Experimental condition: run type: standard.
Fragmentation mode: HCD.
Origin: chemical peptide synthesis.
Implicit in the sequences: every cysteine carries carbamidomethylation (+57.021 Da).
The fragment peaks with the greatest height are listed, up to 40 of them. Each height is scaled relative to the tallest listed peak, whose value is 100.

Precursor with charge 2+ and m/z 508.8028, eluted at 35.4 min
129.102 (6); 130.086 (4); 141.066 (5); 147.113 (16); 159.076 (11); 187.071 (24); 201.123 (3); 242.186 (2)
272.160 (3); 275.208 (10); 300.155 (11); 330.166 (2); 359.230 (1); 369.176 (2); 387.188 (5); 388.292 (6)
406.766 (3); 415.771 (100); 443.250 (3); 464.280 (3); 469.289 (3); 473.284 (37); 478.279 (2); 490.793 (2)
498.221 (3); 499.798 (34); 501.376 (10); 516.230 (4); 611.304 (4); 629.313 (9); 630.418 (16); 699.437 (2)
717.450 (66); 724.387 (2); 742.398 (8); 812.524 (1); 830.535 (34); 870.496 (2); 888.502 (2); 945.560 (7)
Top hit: ADLSELLKK - 0.99
Mods: none; Molecular formula: C45H81N11O15; Precursor error: -0.3 ppm; Intensity explained: 97%; Bonds covered: 8 of 8; Neutral mass: 1015.591 Da; Order not shown by the fragments: none
Peak annotations: y1 147.113; y2 275.208; y3 388.292; y4 501.376; y5 630.418; y6 717.450; y6(2+) 359.230; y7 830.535; y7(2+) 415.771; y8 945.560; y8(2+) 473.284; b2 187.071; b3 300.155; b4 387.188; b5 516.230; b6 629.313; b7 742.398; b8 870.496; y1-18 129.102; y1-17 130.086; y6-18 699.437; y7-18 812.524; y7-18(2+) 406.766; y8-18(2+) 464.280; b4-18 369.176; b5-18 498.221; b6-18 611.304; b7-18 724.387; a2 159.076; a3 272.160; prec-18(2+) 499.798; int LS 201.123; int LK 242.186; int LSE 330.166; int LSEL 443.250